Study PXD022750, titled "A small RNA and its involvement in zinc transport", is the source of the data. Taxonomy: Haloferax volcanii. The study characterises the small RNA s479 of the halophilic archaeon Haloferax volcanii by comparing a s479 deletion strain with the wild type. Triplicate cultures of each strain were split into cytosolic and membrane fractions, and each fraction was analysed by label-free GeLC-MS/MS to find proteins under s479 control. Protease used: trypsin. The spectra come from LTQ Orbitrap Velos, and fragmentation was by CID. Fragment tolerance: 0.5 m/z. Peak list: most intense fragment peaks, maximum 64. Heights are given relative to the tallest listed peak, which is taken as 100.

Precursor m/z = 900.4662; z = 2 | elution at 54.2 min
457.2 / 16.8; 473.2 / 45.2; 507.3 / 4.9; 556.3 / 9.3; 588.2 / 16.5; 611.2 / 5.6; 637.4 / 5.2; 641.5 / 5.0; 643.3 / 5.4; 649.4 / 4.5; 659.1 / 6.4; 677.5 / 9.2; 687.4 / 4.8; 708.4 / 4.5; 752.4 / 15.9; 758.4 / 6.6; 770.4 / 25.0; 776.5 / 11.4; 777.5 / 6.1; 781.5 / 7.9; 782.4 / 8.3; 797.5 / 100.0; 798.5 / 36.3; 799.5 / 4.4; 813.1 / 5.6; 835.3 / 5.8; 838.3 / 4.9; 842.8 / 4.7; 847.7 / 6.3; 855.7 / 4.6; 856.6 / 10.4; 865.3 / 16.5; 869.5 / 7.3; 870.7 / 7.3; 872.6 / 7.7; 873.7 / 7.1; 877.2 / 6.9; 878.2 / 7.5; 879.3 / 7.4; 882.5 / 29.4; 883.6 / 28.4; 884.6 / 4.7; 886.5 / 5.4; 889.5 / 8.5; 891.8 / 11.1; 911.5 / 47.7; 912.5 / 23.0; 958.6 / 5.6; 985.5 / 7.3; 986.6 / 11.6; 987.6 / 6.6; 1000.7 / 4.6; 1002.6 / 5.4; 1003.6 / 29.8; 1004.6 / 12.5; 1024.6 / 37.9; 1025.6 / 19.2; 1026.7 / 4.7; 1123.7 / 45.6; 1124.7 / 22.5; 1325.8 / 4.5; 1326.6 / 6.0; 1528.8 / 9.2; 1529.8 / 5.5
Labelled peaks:
| m/z | ion |
|---|---|
| 457.2 | y4 |
| 556.3 | y5 +V |
| 643.3 | y6 +S |
| 797.5 | y8 +PG |
| 911.5 | y9 +N |
| 1024.6 | y10 +L |
| 1123.7 | y11 +V |
| 507.3 | b4 |
| 677.5 | b6 +GI |
| 776.5 | b7 +V |
| 889.5 | b8 +L |
| 1003.6 | b9 +N |
| 1528.8 | b15 |
| 758.4 | b7-H2O |
| 985.5 | b9-H2O |
| 986.6 | b9-NH3 |
| 1325.8 | b13-H2O |
| 1326.6 | b13-NH3 |
| 649.4 | a6 |
| 891.8 | prec-H2O++ |
| 777.5 | b7 isotope |
| 798.5 | y8 isotope |
| 912.5 | y9 isotope |
| 987.6 | b9-NH3 isotope |
| 1004.6 | b9 isotope |
| 1025.6 | y10 isotope |
| 1124.7 | y11 isotope |
| 1529.8 | b15 isotope |
Match: IYDDGIVLNPGSVGQPR
Est. probability: 99%
Next best: none in contention
Modified residues: none; Elemental formula: C79H126N22O26; Intensity explained: 60%; Observed mass: 1798.918 Da; Order not fixed by the main ion series: I1-D4, G5-I6, P10-G11, G14-Q15, P16-R17